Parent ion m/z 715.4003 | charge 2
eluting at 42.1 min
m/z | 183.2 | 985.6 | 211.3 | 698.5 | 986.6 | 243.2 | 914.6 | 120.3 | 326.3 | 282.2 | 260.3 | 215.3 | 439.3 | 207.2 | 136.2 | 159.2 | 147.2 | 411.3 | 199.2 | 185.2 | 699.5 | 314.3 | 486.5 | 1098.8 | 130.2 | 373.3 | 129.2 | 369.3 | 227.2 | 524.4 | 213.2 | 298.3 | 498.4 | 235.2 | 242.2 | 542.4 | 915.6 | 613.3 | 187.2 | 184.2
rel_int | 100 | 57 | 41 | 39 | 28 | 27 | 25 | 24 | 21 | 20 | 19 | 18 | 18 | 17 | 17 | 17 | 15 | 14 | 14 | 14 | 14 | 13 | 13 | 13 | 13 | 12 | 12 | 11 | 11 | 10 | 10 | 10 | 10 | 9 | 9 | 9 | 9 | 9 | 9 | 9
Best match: FSPIASEPDLILK
Est. probability: 0.99
PTMs: none; Chemical formula: C67H108N14O20; Error: -0.3 ppm; Matched intensity: 47%; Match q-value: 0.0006; Source protein: Proliferation-associated protein 2G4 (412221, A0A7M7GNW2); Position in protein: 88-100; Observed mass: 1428.786 Da; Specificity: one end was not made by the enzyme
Assignments: y1 at 147.2, y2 at 260.3, y3 at 373.3, y4 at 486.5, y6 at 698.5, y8 at 914.6, y9 at 985.6, y10 at 1098.8, b2 at 235.2, y1-H2O at 129.2, y1-NH3 at 130.2, y2-H2O at 242.2, y2-NH3 at 243.2, b3-H2O at 314.3, b5-H2O at 498.4, a2 at 207.2, y6 13C at 699.5, y8 13C at 915.6, y9 13C at 986.6

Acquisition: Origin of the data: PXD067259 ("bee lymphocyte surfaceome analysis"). Source species: Apis mellifera. The study maps the cell surface proteome (surfaceome) of honey bee hemocytes to catalogue proteins that mediate immune cell interactions. Hemocytes were shaved with trypsin to release surface peptides, which were analysed by shotgun proteomics alongside transcriptomics. Conditions of this sample: material: hemocytes; extract: cell-surface tryptic shaving peptides. Enzymatic digestion was performed using trypsin. Fragmentation was carried out by HCD, with Orbitrap Exploris 240 as the instrument. Fragment masses are of low resolution, good to about 0.5 m/z.